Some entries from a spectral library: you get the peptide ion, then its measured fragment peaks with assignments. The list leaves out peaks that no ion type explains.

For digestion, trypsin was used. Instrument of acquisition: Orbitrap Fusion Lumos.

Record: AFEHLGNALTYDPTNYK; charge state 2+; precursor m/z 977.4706
(1356.63, 18) y12
(1332.61, 14) b12
(1114.55, 5) y9
(1036.51, 8) b10-H2O
(1001.44, 9) y8
(953.48, 10) b9
(840.40, 18) b8
(769.37, 11) b7
(737.34, 6) y6
(655.31, 5) b6
(622.32, 100) y5
(605.29, 7) y5-NH3
(604.30, 10) y5-H2O
(598.29, 16) b5
(570.30, 19) a5
(525.26, 6) y4
(485.21, 38) b4
(476.21, 9) int. PTNY
(467.20, 4) b4-H2O
(457.22, 26) a4
(424.22, 13) y3
(414.18, 6) int. FEH
(407.19, 8) y3-NH3
(380.19, 4) int. EHL
(380.14, 5) int. TYD
(348.16, 4) b3
(313.15, 10) int. PTN
(310.18, 15) y2
(295.14, 7) int. PTN-H2O
(267.11, 17) int. EH
(251.15, 8) int. HL
(249.10, 6) int. EH-H2O
(239.11, 4) int. EH-CO
(223.15, 6) int. HL-CO
(219.11, 6) b2
(191.12, 5) a2
(171.11, 6) int. LG
(147.11, 8) y1
(136.07, 11) imm. Y
(130.09, 4) y1-NH3
(129.10, 7) y1-H2O
(120.08, 3) imm. F
(110.07, 32) imm. H
Confidence: near certain, 99%

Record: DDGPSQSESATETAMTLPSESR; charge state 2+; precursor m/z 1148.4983
(1696.76, 21) y16
(1609.73, 10) y15
(1592.70, 2) y15-NH3
(1480.70, 12) y14
(1463.68, 2) y14-NH3
(1393.66, 9) y13
(1322.62, 25) y12
(1221.58, 15) y11
(1203.55, 2) y11-H2O
(1186.46, 2) b12-H2O
(1092.53, 26) y10
(991.49, 18) y9
(920.45, 18) y8
(789.41, 25) y7
(688.36, 23) y6
(687.27, 2) b7
(671.34, 3) y6-NH3
(669.25, 2) b7-H2O
(600.23, 4) b6
(582.21, 5) b6-H2O
(575.28, 100) y5
(558.26, 9) y5-NH3
(557.26, 3) y5-H2O
(478.22, 4) y4
(472.17, 3) b5
(454.16, 3) b5-H2O
(400.18, 2) int. PSQS
(385.13, 3) b4
(370.17, 3) int. GPSQ
(367.12, 1) b4-H2O
(314.13, 2) int. PSE
(313.15, 7) int. PSQ
(296.12, 2) int. PSE-H2O
(295.14, 4) int. PSQ-H2O
(288.08, 2) b3
(270.11, 2) int. DGP
(262.15, 21) y2
(245.12, 1) y2-NH3
(242.11, 3) int. GPS
(231.06, 1) b2
(224.10, 3) int. GPS-H2O
(216.10, 2) int. SQ
(185.09, 3) int. PS
(175.12, 7) y1
(167.08, 2) int. PS-H2O
(158.09, 1) y1-NH3
(157.10, 3) int. PS-CO
(155.08, 3) int. GP
(127.09, 3) int. GP-CO
(101.07, 1) imm. Q
Confidence: near certain, 99%

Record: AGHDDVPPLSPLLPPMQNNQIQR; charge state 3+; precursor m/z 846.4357
(1225.61, 100) y10
(1208.58, 5) y10-NH3
(1199.61, 3) b12
(1128.56, 21) y9
(1086.52, 6) b11
(1031.51, 2) y8
(989.47, 10) b10
(971.46, 8) b10-H2O
(902.44, 2) b9
(900.46, 7) y7
(772.41, 2) y6
(692.30, 5) b7
(605.37, 4) int. PPLSPL
(604.80, 1) y10-NH3^2
(595.25, 16) b6
(577.24, 1) b6-H2O
(496.18, 2) b5
(495.74, 2) b10^2+i
(495.24, 2) b10^2
(492.28, 1) int. PPLSP
(395.23, 3) int. PPLS
(395.18, 1) b8^2
(324.23, 2) int. PLL
(303.18, 1) y2
(298.17, 2) int. PLS
(280.17, 1) int. PLS-H2O
(211.14, 5) int. PL
(183.15, 6) int. PL-CO
(175.12, 5) y1
(104.05, 1) imm. M
Confidence: near certain, 99%

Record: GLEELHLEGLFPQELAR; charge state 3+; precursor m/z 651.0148
(1780.93, 2) y15
(1272.69, 2) y11
(1238.65, 3) b11
(1159.61, 5) y10
(1091.57, 20) b10
(1073.55, 1) b10-H2O
(1063.58, 8) a10
(1030.57, 5) y9
(978.49, 19) b9
(960.47, 2) b9-H2O
(921.47, 8) b8
(893.47, 2) a8
(860.46, 11) y7
(792.42, 8) b7
(764.43, 3) a7
(713.39, 100) y6
(705.38, 1) y12^2
(696.37, 9) y6-NH3
(679.34, 8) b6
(661.33, 1) b6-H2O
(616.34, 14) y5
(599.31, 4) y5-NH3
(509.23, 2) int. EELH
(493.28, 1) int. ELHL
(488.28, 11) y4
(468.24, 1) int. PQEL
(380.19, 2) int. ELH
(359.24, 5) y3
(355.16, 3) int. PQE
(251.15, 3) int. LH
(246.16, 1) y2
(226.12, 4) int. PQ
(223.15, 1) int. LH-CO
(198.12, 2) int. PQ-CO
(175.12, 4) y1
(171.11, 3) b2
(143.12, 11) a2
(120.08, 25) imm. F
(110.07, 3) imm. H
Confidence: near certain, 99%

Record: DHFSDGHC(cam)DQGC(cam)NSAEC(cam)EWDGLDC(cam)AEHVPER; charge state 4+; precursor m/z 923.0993
(1617.54, 12) b14
(1599.54, 4) b14-H2O
(1583.69, 13) y13
(1530.50, 11) b13
(1513.49, 7) b13-NH3
(1416.47, 7) b12
(1397.61, 21) y12
(1282.58, 28) y11
(1256.43, 9) b11
(1199.40, 8) b10
(1112.48, 31) y9
(1071.36, 16) b9
(997.45, 34) y8
(992.39, 2) y16-H2O^2
(956.33, 6) b8
(856.88, 2) y14^2
(844.79, 3) b15^2
(837.42, 12) y7
(836.28, 5) b15-NH3^2
(835.78, 2) b15-H2O^2
(800.26, 13) b14-H2O^2
(796.30, 9) b7
(659.23, 3) b6
(641.79, 7) y11^2
(637.34, 24) y5
(602.22, 6) b5
(600.21, 5) b10^2
(556.74, 3) y9^2
(527.18, 3) b9-H2O^2
(500.28, 22) y4
(487.19, 2) b4
(478.67, 3) b8^2
(461.14, 2) int. C(cam)DQG
(419.12, 3) int. EC(cam)E
(401.21, 100) y3
(401.11, 3) int. EC(cam)E-H2O
(400.16, 16) b3
(384.19, 4) y3-NH3
(383.20, 3) y3-H2O
(382.15, 3) b3-H2O
(361.12, 2) int. AEC(cam)
(319.17, 4) y5^2
(290.08, 10) int. EC(cam)
(272.07, 4) int. EC(cam)-H2O
(262.08, 3) int. EC(cam)-CO
(253.09, 69) b2
(235.08, 5) b2-H2O
(225.10, 12) a2
(218.06, 2) int. GC(cam)
(175.12, 15) y1
(159.09, 14) imm. W
(133.04, 10) imm. C(cam)
(110.07, 17) imm. H
(102.05, 3) imm. E
Confidence: near certain, 99%